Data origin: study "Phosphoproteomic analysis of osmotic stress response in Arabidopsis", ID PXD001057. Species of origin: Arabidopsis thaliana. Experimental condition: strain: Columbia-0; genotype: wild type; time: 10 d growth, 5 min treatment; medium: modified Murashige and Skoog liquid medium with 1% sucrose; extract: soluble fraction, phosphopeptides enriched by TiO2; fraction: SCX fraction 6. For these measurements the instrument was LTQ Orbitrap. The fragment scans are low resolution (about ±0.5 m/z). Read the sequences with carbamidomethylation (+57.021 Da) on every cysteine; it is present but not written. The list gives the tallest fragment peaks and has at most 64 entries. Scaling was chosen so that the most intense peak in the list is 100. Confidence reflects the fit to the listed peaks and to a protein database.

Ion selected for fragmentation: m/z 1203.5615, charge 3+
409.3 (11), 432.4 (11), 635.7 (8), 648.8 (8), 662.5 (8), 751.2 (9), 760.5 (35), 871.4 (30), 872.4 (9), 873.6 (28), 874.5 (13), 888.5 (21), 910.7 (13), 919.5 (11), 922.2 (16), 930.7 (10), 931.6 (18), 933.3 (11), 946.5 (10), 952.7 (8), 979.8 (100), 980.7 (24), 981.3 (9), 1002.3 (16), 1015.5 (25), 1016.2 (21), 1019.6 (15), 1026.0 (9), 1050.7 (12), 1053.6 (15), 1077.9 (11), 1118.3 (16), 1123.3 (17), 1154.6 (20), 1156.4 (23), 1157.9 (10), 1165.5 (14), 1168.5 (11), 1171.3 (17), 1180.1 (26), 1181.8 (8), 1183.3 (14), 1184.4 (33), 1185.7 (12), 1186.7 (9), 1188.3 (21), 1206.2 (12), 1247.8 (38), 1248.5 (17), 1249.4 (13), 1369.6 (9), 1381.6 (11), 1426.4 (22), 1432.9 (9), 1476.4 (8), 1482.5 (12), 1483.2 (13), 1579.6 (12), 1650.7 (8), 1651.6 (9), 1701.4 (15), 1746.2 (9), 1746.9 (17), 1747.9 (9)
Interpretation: no reliable match
Precursor neutral mass: 3607.663 Da